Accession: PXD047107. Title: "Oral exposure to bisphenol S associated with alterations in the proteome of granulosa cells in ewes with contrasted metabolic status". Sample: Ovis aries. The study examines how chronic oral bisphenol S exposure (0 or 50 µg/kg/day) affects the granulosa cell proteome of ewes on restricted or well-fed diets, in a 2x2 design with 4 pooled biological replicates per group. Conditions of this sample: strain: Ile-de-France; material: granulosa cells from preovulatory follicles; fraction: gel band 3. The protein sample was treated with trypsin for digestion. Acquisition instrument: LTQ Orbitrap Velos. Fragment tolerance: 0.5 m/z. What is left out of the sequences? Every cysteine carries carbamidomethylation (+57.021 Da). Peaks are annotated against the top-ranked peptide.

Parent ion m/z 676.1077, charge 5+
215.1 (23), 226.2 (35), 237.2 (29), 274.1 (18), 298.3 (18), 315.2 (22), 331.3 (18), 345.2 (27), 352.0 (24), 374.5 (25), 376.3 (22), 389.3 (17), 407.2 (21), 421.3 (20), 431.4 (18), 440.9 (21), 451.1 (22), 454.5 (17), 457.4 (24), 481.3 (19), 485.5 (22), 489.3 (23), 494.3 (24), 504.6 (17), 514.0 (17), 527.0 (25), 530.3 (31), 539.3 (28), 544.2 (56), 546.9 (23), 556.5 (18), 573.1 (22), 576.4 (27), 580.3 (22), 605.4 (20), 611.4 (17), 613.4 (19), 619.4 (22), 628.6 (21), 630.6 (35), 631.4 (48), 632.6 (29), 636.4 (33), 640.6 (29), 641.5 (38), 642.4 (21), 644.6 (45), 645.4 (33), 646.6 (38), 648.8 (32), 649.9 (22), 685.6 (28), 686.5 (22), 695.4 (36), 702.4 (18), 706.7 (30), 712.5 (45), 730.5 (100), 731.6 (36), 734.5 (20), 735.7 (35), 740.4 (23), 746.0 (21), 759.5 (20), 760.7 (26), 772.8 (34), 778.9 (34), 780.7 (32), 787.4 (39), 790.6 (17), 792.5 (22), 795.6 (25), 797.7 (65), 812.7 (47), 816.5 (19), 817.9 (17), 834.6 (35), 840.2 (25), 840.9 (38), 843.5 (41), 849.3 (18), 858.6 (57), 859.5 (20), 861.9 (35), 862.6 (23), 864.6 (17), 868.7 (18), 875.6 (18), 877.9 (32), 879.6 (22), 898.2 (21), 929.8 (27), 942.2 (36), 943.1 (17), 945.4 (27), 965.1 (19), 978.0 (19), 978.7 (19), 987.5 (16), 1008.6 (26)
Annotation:
215.1  b2
315.2  a3
376.3  y3
457.4  b4
539.3  y4
544.2  b5
706.7  y17³⁺
712.5  b12²⁺ or b6-H2O
730.5  b6
731.6  b6 13C
790.6  y6
797.7  y20³⁺
812.7  y13²⁺
858.6  b7
859.5  b7 13C
861.9  y14²⁺
942.2  y15²⁺
987.5  b8
Matches:
- VDKNSWQEGDTYACVVM[+15.9949]HEALHNHYTQK	confident, 98%
Chemical formula: C145H214N42O48S2 | Theoretical neutral mass: 3375.5037 Da | Error: -0.5 ppm | Share of listed intensity explained: 25% | Backbone bonds with an ion: 13 of 27 | Measured neutral mass: 3375.502 Da | Order not shown by the fragments: V1-D2, K3-N4, G9-T11, Y12-A13, V16-H22, N23-H24, T26-K28